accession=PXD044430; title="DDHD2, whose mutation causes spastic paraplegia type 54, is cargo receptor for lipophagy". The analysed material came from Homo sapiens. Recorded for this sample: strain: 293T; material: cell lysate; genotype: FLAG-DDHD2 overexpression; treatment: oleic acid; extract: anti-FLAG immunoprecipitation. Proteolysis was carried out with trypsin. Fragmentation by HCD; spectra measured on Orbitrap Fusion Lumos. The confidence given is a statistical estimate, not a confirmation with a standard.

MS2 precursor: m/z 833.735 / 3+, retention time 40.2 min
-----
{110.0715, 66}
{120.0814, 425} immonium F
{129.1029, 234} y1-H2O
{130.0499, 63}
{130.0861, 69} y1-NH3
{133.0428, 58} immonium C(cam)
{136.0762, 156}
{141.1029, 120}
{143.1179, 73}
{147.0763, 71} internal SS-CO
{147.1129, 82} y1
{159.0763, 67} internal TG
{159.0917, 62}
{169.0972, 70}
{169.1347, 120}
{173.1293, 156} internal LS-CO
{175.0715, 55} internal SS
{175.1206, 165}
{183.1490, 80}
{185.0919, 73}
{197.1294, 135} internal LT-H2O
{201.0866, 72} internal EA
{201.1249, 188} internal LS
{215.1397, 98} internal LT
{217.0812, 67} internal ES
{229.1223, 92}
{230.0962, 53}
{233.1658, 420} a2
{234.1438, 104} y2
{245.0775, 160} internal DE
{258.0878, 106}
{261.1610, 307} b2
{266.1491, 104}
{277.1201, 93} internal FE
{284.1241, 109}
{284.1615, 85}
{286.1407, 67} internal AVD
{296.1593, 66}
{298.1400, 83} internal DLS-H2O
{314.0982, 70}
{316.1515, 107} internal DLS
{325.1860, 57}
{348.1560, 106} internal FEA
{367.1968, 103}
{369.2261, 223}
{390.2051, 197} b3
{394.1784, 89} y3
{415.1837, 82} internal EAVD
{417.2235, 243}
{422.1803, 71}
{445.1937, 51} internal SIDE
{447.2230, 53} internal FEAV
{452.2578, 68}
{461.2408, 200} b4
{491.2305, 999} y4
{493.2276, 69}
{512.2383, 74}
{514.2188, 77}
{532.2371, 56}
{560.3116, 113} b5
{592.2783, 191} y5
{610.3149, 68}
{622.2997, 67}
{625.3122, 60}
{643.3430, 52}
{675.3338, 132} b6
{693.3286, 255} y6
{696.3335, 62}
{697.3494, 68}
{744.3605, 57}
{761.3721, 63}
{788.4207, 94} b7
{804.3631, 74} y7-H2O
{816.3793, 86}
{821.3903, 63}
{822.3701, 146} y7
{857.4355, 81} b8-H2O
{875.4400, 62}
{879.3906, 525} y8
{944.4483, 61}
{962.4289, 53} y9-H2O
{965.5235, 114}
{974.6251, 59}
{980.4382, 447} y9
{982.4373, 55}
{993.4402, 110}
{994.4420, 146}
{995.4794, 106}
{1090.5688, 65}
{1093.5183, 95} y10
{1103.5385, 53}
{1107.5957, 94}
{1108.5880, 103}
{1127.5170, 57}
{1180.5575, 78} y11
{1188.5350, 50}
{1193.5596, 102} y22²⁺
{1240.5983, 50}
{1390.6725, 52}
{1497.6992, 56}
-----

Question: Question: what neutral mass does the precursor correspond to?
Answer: The expression (m/z − 1.00728) × 3 evaluates to 2498.183 Da.

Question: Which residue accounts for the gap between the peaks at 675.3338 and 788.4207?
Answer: A residue mass of 113.0841, that of leucine or isoleucine (L/I), matches the observed gap of 113.0869.

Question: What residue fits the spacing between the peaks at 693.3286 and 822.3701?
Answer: A gap of 129.0415 fits glutamate (E), residue mass 129.0426.

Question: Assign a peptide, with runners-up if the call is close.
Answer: LFEAVDLSIDESSLTGETTPC[+57.0215]SK (high)